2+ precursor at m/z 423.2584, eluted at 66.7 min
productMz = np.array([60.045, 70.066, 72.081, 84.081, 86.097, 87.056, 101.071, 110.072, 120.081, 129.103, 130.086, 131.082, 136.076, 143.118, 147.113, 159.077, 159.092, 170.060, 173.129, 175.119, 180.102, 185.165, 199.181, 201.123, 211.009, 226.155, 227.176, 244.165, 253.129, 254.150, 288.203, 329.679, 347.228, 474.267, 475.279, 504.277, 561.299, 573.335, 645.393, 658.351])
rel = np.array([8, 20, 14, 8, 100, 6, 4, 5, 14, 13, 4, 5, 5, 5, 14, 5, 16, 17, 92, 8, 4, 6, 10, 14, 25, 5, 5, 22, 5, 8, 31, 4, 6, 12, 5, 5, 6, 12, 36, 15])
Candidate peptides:
* SIGIQSLK 0.98
Elemental formula: C37H68N10O12
Explained intensity: 50%
Neutral mass: 844.502 Da
Residues whose order the peaks leave open: S1-I2, G3-Q5, S6-L7
Annotation: {"60.045": "a1", "84.081": "imm(K-17)", "86.097": "imm(L/I)", "101.071": "imm(Q)", "129.103": "y1-18", "130.086": "y1-17", "147.113": "y1", "173.129": "a2", "201.123": "b2", "347.228": "y3", "645.393": "y6"}

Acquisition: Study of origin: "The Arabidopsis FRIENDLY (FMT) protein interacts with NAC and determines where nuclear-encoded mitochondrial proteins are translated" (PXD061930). The sample was taken from Arabidopsis thaliana. The study asks which proteins are near the Arabidopsis FRIENDLY (FMT) protein during translation, using TurboID proximity labelling. Seedlings expressing Turbo-FMT or the Turbo-YFP control were labelled with biotin, with or without prior cycloheximide to block translation. Biotinylated proteins were purified and identified by LC-MS/MS. Recorded for this sample: material: seedlings; time: 8 days growth, 6 h biotin labelling; medium: liquid medium; extract: streptavidin-purified biotinylated proteins, on-bead trypsin digest. Proteolysis: trypsin. Mass spectrometer used: Q Exactive Plus.